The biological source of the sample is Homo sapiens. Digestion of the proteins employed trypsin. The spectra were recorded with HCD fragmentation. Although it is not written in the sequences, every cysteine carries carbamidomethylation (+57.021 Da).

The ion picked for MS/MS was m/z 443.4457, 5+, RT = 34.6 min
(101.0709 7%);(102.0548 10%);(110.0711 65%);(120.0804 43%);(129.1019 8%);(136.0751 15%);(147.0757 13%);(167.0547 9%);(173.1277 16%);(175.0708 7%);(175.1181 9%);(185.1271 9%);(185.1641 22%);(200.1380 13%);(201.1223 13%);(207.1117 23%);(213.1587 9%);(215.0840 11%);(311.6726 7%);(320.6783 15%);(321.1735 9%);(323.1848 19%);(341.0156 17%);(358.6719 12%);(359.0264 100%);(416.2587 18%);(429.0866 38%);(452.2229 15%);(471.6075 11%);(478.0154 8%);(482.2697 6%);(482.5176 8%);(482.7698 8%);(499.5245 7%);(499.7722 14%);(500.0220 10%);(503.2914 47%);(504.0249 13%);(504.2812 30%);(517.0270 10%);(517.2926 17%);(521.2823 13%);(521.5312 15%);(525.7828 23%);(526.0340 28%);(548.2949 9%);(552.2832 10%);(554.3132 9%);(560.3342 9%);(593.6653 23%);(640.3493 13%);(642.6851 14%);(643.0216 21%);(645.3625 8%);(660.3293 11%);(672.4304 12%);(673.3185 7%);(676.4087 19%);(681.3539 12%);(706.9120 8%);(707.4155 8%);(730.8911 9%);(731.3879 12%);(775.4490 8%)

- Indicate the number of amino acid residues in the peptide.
  20 residues in total.

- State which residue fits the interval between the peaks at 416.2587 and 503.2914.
  It works out to 87.0327, which fits serine (S) (residue mass 87.0320).

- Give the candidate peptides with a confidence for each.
  LSSFTQHHRPVIAVHSGIAR
Confidence in the match: 0.98

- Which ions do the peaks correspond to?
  [(101.07, "imm Q"), (110.07, "imm H"), (120.08, "imm F"), (173.13, "a2"), (175.12, "y1"), (201.12, "b2"), (311.67, "y6-H2O^2"), (320.68, "y6^2"), (416.26, "y4"), (471.61, "y13^3"), (503.29, "y5"), (517.29, "y14^3"), (560.33, "y11^2"), (593.67, "y16^3"), (640.35, "y6"), (642.69, "y17^3"), (643.02, "y17^3 13C"), (706.91, "y13^2"), (707.42, "y13^2 13C")]

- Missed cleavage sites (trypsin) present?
  The peptide contains none.

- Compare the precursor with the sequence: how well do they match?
  Calculated m/z 443.4468 implies an error of -2.5 ppm.